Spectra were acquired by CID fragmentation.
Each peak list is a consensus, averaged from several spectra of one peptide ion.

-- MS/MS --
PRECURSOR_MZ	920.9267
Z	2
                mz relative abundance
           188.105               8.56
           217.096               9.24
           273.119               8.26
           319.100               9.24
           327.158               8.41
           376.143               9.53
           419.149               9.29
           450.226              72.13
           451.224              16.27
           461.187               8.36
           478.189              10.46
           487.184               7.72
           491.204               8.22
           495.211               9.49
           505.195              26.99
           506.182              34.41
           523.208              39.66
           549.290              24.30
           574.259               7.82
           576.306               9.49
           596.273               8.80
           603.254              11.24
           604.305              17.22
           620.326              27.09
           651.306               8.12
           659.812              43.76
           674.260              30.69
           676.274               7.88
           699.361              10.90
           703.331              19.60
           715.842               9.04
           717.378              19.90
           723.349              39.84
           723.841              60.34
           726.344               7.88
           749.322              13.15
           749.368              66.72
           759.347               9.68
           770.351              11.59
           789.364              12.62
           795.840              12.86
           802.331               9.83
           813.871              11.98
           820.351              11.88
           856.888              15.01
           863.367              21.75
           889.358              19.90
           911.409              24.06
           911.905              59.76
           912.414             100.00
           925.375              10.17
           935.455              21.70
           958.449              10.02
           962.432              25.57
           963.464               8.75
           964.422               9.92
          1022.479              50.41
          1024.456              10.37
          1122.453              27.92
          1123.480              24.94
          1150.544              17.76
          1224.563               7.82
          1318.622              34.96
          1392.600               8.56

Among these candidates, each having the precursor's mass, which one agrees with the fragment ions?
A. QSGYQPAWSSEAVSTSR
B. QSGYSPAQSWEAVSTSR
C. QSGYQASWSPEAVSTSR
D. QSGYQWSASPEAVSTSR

Answer B: QSGYSPAQSWEAVSTSR. b and y ions with a match: 7 for A, 13 for B, 7 for C and 7 for D.

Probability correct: 99%
Peak labels:
450.226	y(4)
549.290	y(5)
620.326	y(6)
749.368	y(7)
935.455	y(8)
1022.479	y(9)
1150.544	y(10)
1318.622	y(12)
659.812	y(12)(2+)
703.331	y(13)(2+)
856.888	y(16)(2+)
273.119	b(3)
523.208	b(5)
651.306	y(12)-17(2+)
419.149	b(4)-17
505.195	b(5)-18
506.182	b(5)-17
674.260	b(7)-17
802.331	b(8)-17
889.358	b(9)-17
188.105	a(2)
495.211	a(5)
911.905	precursor-18(2+)
912.414	precursor-17(2+)
451.224	y(4) 13C